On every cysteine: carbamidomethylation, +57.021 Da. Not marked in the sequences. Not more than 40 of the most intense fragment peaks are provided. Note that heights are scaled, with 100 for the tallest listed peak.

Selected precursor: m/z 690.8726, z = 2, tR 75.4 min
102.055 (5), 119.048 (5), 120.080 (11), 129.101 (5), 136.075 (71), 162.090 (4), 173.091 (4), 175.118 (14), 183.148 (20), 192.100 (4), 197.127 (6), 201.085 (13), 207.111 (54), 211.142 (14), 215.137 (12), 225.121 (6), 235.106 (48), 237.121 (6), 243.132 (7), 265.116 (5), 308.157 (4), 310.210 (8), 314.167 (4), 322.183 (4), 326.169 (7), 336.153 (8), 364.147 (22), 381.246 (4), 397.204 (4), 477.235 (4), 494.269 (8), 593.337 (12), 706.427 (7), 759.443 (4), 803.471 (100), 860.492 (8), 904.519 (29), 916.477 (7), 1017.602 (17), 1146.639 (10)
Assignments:
175.118  y1
322.183  y2
494.269  y4
593.337  y5
803.471  y7
904.519  y8
1017.602  y9
1146.639  y10
235.106  b2
364.147  b3
477.235  b4
207.111  a2
336.153  a3
173.091  internal-AT
183.148  internal-PI-CO
197.127  internal-LT-H2O
201.085  internal-AE
211.142  internal-PI
215.137  internal-LT
225.121  internal-EL-H2O
243.132  internal-EL
310.210  internal-PIV
314.167  internal-AEL
381.246  internal-PIVA
102.055  immonium E
120.080  immonium F
136.075  immonium Y
Putative peptide: YAELTPIVATFR, 0.90
PTMs: none
Elemental formula: C65H101N15O18
Intensity explained: 88%
Bonds covered: 8 of 11
From protein: Peptide chain release factor 1 (prfA, Q9K4E4)
Protein positions: 38-49
Protein's organism: Streptomyces coelicolor
Measured neutral mass: 1379.731 Da

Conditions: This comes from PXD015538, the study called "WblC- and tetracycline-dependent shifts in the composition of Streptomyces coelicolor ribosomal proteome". The biological material was derived from Streptomyces coelicolor A3(2). Digested with trypsin. The peptide ions were fragmented by HCD; the mass spectrometer was Q Exactive.